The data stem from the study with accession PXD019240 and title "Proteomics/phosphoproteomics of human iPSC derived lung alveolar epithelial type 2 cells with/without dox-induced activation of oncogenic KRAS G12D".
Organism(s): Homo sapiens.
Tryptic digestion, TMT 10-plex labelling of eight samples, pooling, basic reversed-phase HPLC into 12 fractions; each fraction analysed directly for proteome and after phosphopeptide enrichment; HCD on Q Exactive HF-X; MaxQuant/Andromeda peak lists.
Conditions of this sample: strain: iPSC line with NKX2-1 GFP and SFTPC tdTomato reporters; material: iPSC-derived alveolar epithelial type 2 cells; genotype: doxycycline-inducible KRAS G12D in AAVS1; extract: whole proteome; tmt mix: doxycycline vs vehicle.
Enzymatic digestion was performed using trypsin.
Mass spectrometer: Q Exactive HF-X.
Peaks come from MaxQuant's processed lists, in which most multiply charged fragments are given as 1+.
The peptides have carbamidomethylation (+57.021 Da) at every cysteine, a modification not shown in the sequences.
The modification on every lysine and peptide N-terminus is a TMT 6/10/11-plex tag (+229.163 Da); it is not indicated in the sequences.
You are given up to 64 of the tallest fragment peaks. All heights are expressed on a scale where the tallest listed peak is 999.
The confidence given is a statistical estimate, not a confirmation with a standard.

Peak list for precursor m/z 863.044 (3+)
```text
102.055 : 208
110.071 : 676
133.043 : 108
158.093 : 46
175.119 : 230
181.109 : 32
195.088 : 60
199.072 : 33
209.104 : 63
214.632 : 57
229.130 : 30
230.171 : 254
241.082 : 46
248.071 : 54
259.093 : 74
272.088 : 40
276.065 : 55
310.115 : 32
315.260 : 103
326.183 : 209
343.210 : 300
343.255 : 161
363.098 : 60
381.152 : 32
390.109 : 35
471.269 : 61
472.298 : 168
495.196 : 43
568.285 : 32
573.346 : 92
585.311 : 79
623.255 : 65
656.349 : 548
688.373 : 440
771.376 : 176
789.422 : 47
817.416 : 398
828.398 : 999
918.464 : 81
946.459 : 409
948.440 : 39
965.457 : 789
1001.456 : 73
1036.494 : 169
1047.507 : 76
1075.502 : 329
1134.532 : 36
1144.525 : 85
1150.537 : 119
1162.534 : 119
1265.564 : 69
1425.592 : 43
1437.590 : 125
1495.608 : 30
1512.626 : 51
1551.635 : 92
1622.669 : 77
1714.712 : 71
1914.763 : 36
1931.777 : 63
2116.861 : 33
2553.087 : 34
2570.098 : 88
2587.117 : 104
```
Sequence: IETDEEESCDNAHGDANQPAR
Estimated confidence: confident, 99%
Mods: only the fixed ones | Monoisotopic mass: 2586.1091 Da | Protein's organism: Homo sapiens | Measured neutral mass: 2586.110 Da
Fragment annotation: 102.06 [immonium E], 110.07 [immonium H], 133.04 [immonium C(cam)], 158.09 [y1-NH3], 175.12 [y1], 181.11 [int AH-CO], 195.09 [int HG], 209.10 [int AH], 229.13 [y2-NH3], 230.17 [tag ion], 241.08 [int EE-H2O], 248.07 [int SC], 259.09 [int EE], 276.07 [int CD], 310.12 [int HGD], 315.26 [a1], 326.18 [y3-NH3], 343.21 [y3], 343.26 [b1], 363.10 [int SCD], 381.15 [int AHGD], 390.11 [int CDN], 471.27 [y4], 472.30 [b2], 568.29 [y5-NH3], 573.35 [b3], 585.31 [y5], 656.35 [y6], 688.37 [b4], 771.38 [y7], 789.42 [a5], 817.42 [b5], 828.40 [y8], 918.46 [a6], 946.46 [b6], 965.46 [y9], 1036.49 [y10], 1047.51 [a7], 1075.50 [b7], 1134.53 [a8], 1144.53 [b8-H2O], 1150.54 [y11], 1162.53 [b8], 1265.56 [y12], 1425.59 [y13], 1437.59 [b10], 1495.61 [y14-NH3], 1512.63 [y14], 1551.64 [b11], 1622.67 [b12], 1914.76 [b15-NH3], 1931.78 [b15], 2116.86 [b17], 2587.12 [precursor]